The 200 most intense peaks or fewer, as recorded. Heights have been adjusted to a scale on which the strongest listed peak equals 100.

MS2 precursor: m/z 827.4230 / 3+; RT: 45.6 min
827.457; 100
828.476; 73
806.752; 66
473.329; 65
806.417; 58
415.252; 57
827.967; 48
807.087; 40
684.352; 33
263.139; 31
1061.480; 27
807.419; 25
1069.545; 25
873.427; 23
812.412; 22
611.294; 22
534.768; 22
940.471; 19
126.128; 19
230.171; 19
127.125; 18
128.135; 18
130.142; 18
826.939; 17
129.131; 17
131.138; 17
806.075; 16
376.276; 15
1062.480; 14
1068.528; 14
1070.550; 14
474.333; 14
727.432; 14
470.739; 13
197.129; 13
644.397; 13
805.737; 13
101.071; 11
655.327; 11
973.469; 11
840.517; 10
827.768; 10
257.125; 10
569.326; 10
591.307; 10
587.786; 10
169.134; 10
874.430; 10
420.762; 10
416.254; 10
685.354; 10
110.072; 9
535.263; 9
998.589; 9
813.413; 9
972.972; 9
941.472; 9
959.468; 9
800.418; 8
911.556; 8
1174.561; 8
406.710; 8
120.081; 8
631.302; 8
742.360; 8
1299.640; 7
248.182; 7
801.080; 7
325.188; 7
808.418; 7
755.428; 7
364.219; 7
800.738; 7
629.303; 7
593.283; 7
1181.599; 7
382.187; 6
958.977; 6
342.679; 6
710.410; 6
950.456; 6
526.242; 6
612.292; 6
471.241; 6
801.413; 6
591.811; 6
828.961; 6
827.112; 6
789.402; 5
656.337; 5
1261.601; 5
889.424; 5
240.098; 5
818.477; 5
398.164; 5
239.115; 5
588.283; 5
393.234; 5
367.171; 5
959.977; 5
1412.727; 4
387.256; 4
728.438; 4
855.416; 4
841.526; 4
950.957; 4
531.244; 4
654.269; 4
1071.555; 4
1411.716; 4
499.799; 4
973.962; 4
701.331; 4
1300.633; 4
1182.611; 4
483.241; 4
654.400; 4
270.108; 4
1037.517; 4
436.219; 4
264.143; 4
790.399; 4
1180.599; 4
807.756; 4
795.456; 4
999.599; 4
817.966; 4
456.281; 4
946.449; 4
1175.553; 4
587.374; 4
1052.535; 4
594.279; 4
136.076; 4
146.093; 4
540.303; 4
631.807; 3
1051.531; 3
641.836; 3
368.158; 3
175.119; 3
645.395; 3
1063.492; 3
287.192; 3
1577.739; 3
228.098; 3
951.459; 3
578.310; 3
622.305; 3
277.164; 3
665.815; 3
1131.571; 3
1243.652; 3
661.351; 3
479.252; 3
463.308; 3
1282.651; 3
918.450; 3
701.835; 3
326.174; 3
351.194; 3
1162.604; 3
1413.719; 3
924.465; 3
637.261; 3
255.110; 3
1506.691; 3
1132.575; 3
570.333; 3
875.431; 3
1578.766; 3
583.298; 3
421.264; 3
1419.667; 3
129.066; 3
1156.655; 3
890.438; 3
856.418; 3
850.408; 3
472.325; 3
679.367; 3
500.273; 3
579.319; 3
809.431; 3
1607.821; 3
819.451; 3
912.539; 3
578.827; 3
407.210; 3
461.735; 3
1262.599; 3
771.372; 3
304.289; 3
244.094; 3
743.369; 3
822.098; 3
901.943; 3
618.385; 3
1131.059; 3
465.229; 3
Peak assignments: 263.139 [y_2+], 629.303 [y_5+], 873.427 [y_7+], 1069.545 [y_9+], 1299.640 [y_11+], 1412.727 [y_12+], 287.192 [b_1+], 415.252 [b_2+], 569.326 [b_4+], 684.352 [b_5+], 812.412 [b_6+], 940.471 [b_7+], 1068.528 [b_8+], 1282.651 [b_10+], 1411.716 [b_11+], 1607.821 [b_13+], 611.294 [y_5-H2O+], 855.416 [y_7-H2O+], 1051.531 [y_9-H2O+], 387.256 [a_2+], 270.108 [PGD internal], 326.174 [EPV internal], 367.171 [HTQ internal], 382.187 [PFH internal], 398.164 [QPGD internal], 578.310 [PVPFH internal], 101.071 [imm Q], 110.072 [imm H], 120.081 [imm F], 230.171 [intact tag], 126.128 [reporter ion], 127.125 [reporter ion], 128.135 [reporter ion], 129.131 [reporter ion], 130.142 [reporter ion], 131.138 [reporter ion], 264.143 [y_2+ iso1], 416.254 [b_2+ iso1], 570.333 [b_4+ iso1], 612.292 [y_5-H2O+ iso1], 685.354 [b_5+ iso1], 813.413 [b_6+ iso1], 856.418 [y_7-H2O+ iso1], 874.430 [y_7+ iso1], 875.431 [y_7+ iso2], 941.472 [b_7+ iso1], 1052.535 [y_9-H2O+ iso1], 1070.550 [y_9+ iso1], 1071.555 [y_9+ iso2], 1300.633 [y_11+ iso1], 1413.719 [y_12+ iso1]
Rank 1: (tmt)-GQPGDQQQLTEPVPFHTQPF
Estimated probability: 0.99
Also possible: none in contention
Modifications: a TMT 6/10/11-plex tag on the N-terminus | Elemental formula: C109[13C]4H167N28[15N]O34 | Calculated monoisotopic mass: 2479.2335 Da | Bond coverage: 13 of 19 | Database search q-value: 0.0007 | Protein match: Aminopeptidase B (Rnpep, O09175) | Observed mass: 2479.247 Da | Residues whose order the peaks leave open: P3-G4, P12-V13, P14-F15, H16-Q18, P19-F20

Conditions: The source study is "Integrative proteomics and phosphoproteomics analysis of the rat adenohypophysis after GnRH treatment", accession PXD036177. The material is from Rattus norvegicus. Digestion enzyme: trypsin. MS instrument: Q Exactive HF | fragmentation: HCD.